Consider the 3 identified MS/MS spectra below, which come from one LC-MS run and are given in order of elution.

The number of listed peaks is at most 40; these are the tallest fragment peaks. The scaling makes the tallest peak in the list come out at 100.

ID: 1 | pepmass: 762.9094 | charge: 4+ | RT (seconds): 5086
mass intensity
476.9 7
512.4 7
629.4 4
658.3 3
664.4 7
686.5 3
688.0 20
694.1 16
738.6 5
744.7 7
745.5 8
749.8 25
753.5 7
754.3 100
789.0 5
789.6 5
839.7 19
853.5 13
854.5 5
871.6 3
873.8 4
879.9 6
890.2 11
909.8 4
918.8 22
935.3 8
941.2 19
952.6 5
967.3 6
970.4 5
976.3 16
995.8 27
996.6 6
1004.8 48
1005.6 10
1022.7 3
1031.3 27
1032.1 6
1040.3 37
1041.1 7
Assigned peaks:
789.0 → y15 2+
839.7 → y16 2+ +T
890.2 → y17 2+ +T
918.8 → y18 2+ +G
976.3 → y19 2+ +D
1004.8 → y20 2+ +G
1040.3 → y21 2+ +A
941.2 → y28 3+
871.6 → b8
995.8 → y20-H2O 2+
1031.3 → y21-H2O 2+
853.5 → b8-H2O
952.6 → b9-H2O
694.1 → y21 3+ or y13-H2O 2+
Likeliest peptide: EVAIKTNDVAGDGTTTATVLAYAIAREGLK
Estimated probability: 90%
Molecular formula: C132H222N36O46
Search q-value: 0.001
Species: Borreliella burgdorferi

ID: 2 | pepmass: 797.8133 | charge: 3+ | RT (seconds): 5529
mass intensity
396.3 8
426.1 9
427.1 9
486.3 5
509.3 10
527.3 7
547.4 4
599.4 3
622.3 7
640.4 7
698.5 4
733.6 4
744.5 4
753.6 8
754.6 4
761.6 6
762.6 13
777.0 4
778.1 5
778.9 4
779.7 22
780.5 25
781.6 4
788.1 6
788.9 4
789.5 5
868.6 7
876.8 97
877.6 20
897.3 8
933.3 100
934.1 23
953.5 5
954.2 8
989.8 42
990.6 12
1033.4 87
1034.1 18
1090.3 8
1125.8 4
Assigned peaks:
486.3 → y4
599.4 → y5 +L
698.5 → y6 +V
868.6 → y8 +GL
876.8 → y18 2+
933.3 → y19 2+ +I
989.8 → y20 2+ +I
1033.4 → y21 2+ +S
527.3 → b6
640.4 → b7 +I
762.6 → b17 2+
897.3 → b20 2+ +GLV
953.5 → b21 2+ +L
396.3 → b5-H2O
509.3 → b6-H2O
753.6 → b17-H2O 2+
Likeliest peptide: AAALSIIPTSTGAAKAVGLVLPELK
Estimated probability: 90%
Molecular formula: C109H191N27O32
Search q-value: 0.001
Species: Borreliella burgdorferi

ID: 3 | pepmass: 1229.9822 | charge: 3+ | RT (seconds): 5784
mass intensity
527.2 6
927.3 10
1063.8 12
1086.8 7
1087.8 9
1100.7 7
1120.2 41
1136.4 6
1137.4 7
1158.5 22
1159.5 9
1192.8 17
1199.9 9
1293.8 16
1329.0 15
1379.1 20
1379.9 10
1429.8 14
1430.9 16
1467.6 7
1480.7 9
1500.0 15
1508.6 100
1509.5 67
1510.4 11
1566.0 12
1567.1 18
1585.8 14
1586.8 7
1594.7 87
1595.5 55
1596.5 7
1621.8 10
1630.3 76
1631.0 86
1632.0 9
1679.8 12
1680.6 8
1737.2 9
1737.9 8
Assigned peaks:
527.2 → y5
927.3 → y18 2+
1100.7 → y21 2+ +YAI
1136.4 → y22 2+ +A
1192.8 → y23 2+ +L
1379.1 → y27 2+
1429.8 → y28 2+ +T
1508.6 → y30 2+ +GT
1566.0 → y31 2+ +D
1594.7 → y32 2+ +G
1679.8 → y34 2+ +VA
1120.2 → y34 3+
1737.2 → y35 2+ +D
1158.5 → y35 3+
1467.6 → b30 2+
1087.8 → b22-H2O 2+
1293.8 → b26-H2O 2+
1585.8 → y32-H2O 2+ or y32-NH3 2+
1630.3 → y33 2+ or b33 2+
Likeliest peptide: TNDVAGDGTTTATVLAYAIAREGLKNVSSGINPIGIK
Estimated probability: 90%
Molecular formula: C159H267N45O55
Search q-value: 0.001
Species: Borreliella burgdorferi

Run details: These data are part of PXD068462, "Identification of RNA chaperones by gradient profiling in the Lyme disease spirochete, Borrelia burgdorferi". Organism of origin: Borreliella burgdorferi. Cell lysate separated on 10-40% glycerol gradient into 20 fractions; filter-aided SDS/urea digestion with trypsin, C18 desalting; nanoAcquity BEH C18 nanoLC, LTQ Orbitrap Velos, top-10 data-dependent CID, label-free. The sample: run type: fraction series; strain: B31-5A4; material: cell lysate; medium: BSK-II medium; extract: glycerol gradient 10-40% fraction; fraction: fraction 7. Digestion: trypsin. MS/MS on LTQ Orbitrap Velos, fragmentation by CID. Fragment masses are of low resolution, good to about 0.5 m/z.